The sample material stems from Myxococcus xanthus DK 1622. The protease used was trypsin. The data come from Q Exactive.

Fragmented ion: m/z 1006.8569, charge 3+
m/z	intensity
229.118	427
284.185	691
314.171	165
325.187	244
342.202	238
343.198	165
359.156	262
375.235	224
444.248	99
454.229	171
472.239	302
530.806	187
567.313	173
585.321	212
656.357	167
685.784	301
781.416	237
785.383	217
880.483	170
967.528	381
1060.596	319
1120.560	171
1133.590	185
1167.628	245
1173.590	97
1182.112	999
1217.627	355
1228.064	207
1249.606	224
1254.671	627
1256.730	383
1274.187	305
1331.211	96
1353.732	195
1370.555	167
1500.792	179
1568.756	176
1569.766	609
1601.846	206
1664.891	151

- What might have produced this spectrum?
  ASAELLAPHVQHYTFVSSISVYKDLSR [99%]

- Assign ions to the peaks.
  y20²⁺ at 1182.112 | b12 at 1254.671 | int. DL at 229.118 | y8 at 967.528 | y21²⁺ at 1217.627 | y22²⁺ at 1274.187 | b5 at 472.239 | b4 at 359.156 | y10 at 1167.628 | y6 at 781.416 | y3 at 375.235 | b6 at 585.321 | y14 at 1601.846 | y12 at 1353.732 | y19²⁺ at 1133.590 | y13 at 1500.792 | b6-H2O at 567.313 | b5-H2O at 454.229 | y7 at 880.483 | b7 at 656.357 | int. AEL at 314.171 | y20-NH3²⁺ at 1173.590

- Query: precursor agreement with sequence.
  The theoretical m/z is 1006.8610, which gives an error of -4.0 ppm.

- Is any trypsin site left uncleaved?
  After K23; 1 in total.

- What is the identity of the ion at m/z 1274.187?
  m/z 1274.187: y22²⁺, the last 22 residues (LAPHVQHYTFVSSISVYKDLSR), charge 2+.

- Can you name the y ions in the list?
  y3, y6, y7, y8, y10, y12, y13, y14, y19, y20, y21 and y22.